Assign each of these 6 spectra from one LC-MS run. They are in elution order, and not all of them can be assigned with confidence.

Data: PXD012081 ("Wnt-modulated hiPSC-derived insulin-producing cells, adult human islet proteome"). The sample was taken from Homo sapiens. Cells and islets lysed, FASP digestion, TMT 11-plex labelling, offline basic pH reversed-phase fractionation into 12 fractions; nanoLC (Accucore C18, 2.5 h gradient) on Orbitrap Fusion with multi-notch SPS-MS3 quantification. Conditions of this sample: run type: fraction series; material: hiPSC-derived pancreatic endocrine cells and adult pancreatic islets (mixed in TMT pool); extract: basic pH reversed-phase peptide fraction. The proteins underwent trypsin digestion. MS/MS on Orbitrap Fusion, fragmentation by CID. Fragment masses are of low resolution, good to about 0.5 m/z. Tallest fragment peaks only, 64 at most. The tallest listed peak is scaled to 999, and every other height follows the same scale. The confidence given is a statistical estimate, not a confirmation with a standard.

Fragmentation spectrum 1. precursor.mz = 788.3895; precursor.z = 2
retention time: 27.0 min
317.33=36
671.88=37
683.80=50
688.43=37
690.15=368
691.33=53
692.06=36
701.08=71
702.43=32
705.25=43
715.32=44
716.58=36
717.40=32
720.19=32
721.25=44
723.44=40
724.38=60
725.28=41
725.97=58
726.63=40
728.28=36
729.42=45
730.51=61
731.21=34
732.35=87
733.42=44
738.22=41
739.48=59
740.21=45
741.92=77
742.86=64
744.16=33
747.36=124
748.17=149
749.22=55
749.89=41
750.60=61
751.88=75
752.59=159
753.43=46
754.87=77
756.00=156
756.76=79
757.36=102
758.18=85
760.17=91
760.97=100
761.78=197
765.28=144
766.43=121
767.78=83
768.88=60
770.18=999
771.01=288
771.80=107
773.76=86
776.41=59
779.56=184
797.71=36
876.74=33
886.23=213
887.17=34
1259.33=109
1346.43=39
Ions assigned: 690.15 y6+, 691.33 y6+ M+1, 886.23 b7+, 887.17 b7+ M+1, 1259.33 y12+
Possible peptides:
* (tmt)-SPASQADGQSGWR (90%)
Modifications: a TMT 6/10/11-plex tag on the N-terminus
Molecular formula: C63[13C]4H103N20[15N]O23
Calculated monoisotopic mass: 1574.7640 Da
Error: +0.3 ppm
Explained intensity: 13%
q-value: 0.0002
Observed mass: 1574.764 Da

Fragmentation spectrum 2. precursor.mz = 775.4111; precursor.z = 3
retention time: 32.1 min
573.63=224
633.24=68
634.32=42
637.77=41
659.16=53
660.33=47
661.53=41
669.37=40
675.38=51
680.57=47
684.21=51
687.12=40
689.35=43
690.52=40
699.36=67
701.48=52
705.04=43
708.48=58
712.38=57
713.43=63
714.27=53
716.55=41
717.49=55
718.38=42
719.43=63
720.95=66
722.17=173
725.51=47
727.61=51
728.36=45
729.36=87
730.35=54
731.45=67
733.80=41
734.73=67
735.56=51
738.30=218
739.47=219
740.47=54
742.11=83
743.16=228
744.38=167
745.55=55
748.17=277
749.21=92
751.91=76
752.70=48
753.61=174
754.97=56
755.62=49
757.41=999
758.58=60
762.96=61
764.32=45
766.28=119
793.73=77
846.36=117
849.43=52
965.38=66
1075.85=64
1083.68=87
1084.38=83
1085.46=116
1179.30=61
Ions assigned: 573.63 b7++, 729.36 b10-H2O++, 738.30 b10++, 748.17 y4+, 749.21 y4+ M+1, 846.36 b12++, 849.43 y5+
Possible peptides:
* (tmt)-SVAGK(tmt)EDNTDTDQEK(tmt) (90%)
Modifications: a TMT 6/10/11-plex tag on the N-terminus, a TMT 6/10/11-plex tag on K5 and a TMT 6/10/11-plex tag on K15
Molecular formula: C88[13C]12H165N22[15N]3O37
Calculated monoisotopic mass: 2323.2112 Da
Error: +0.1 ppm
Explained intensity: 18%
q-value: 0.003
Observed mass: 2323.211 Da

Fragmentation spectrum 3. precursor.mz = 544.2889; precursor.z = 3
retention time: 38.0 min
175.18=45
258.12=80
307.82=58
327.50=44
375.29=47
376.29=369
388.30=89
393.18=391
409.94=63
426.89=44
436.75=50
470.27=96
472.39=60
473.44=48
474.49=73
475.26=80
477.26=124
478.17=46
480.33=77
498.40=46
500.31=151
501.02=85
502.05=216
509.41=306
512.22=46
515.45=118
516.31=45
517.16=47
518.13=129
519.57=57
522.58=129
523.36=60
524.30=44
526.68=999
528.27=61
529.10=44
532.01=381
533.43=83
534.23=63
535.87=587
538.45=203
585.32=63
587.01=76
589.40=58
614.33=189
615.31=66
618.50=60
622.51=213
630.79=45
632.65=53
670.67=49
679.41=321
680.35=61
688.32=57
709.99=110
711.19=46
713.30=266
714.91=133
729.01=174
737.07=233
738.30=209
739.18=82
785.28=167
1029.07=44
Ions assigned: 175.18 y1+, 258.12 b2++, 307.82 y5++, 388.30 y3+, 393.18 y7++, 498.40 b2-NH3+, 500.31 y4-NH3+ or b7-H2O++, 509.41 b7++, 515.45 y9++ or b2+, 517.16 y4+, 538.45 p-H2O+++, 585.32 b3-NH3+, 614.33 y5+, 615.31 y5+ M+1, 622.51 b9++, 679.41 b10++, 729.01 b11++, 785.28 y7+
Possible peptides:
* (tmt)-ERSPFGNPENVR (99%)
Modifications: a TMT 6/10/11-plex tag on the N-terminus
Molecular formula: C67[13C]4H112N21[15N]O22
Calculated monoisotopic mass: 1629.8426 Da
Error: +1.4 ppm
Explained intensity: 32%
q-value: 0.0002
Observed mass: 1629.845 Da

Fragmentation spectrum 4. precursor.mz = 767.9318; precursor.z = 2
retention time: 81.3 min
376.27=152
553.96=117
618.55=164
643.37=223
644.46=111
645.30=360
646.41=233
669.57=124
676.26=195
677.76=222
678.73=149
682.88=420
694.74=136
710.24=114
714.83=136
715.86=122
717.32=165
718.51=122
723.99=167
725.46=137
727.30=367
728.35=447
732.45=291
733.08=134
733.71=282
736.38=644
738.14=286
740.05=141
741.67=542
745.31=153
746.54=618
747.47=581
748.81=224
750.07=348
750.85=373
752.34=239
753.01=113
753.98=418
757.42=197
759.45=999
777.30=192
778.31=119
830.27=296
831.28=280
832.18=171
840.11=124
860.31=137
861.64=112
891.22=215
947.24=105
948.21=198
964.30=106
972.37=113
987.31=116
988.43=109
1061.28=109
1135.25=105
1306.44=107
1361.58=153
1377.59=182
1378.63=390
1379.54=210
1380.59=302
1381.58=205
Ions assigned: 645.30 y7+, 676.26 b4+, 777.30 b5+, 778.31 b5+ M+1
Possible peptides:
* (tmt)-GNFQTIGLSAAAR (65%)
* another sequence or form (35%)
Observed mass: 1533.849 Da

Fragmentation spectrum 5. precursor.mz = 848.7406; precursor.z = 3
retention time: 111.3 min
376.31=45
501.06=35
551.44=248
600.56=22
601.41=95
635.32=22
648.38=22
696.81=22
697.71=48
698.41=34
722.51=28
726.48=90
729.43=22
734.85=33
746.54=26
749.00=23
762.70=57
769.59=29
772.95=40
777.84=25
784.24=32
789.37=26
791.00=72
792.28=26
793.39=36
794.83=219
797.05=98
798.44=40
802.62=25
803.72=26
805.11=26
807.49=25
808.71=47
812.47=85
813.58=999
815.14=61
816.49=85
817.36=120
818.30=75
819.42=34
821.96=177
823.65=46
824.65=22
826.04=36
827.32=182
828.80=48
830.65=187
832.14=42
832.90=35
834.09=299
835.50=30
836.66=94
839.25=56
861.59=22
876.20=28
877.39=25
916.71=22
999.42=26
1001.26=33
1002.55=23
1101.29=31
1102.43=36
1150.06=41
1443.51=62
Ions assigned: 376.31 y1+, 551.44 y7++, 601.41 y3+, 722.51 b13++, 726.48 y11++, 729.43 y4+, 817.36 b7-NH3+, 818.30 b7-NH3+ M+1, 834.09 b7+, 1443.51 b13+
Possible peptides:
* (ac)-M(ox)DEQSQGMQGPPVPQFQPQK(tmt) (60%)
* (ac)-MDEQSQGM(ox)QGPPVPQFQPQK(tmt) (30%)
Too few site-determining ions to place the modification firmly.
Observed mass: 2543.200 Da

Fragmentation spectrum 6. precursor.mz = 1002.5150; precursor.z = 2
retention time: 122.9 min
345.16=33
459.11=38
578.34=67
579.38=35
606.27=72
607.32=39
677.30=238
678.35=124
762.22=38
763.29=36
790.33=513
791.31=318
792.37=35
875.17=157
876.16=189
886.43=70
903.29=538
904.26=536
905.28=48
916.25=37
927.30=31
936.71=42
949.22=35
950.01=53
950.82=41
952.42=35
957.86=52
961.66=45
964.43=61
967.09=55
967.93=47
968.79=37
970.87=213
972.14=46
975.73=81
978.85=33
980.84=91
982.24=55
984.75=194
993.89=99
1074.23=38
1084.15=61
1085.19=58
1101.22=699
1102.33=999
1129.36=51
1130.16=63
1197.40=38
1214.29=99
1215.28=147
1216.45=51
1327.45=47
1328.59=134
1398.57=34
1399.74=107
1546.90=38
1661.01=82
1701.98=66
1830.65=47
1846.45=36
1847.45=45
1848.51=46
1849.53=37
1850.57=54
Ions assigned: 345.16 b1+, 459.11 b2+, 606.27 b3+, 677.30 b4+, 678.35 b4+ M+1, 762.22 a5+, 790.33 b5+, 791.31 b5+ M+1, 875.17 y8+, 886.43 b6-NH3+, 903.29 b6+, 982.24 b7-H2O+, 1084.15 y10-NH3+, 1101.22 y10+, 1129.36 b8+, 1197.40 y11-NH3+, 1214.29 y11+, 1327.45 y12+, 1398.57 y13+
Possible peptides:
* (tmt)-DNFALIPEGTNGIEER (90%)
Modifications: a TMT 6/10/11-plex tag on the N-terminus
Molecular formula: C84[13C]4H139N22[15N]O30
Calculated monoisotopic mass: 2003.0163 Da
Error: -0.4 ppm
Explained intensity: 42%
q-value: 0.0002
Observed mass: 2003.015 Da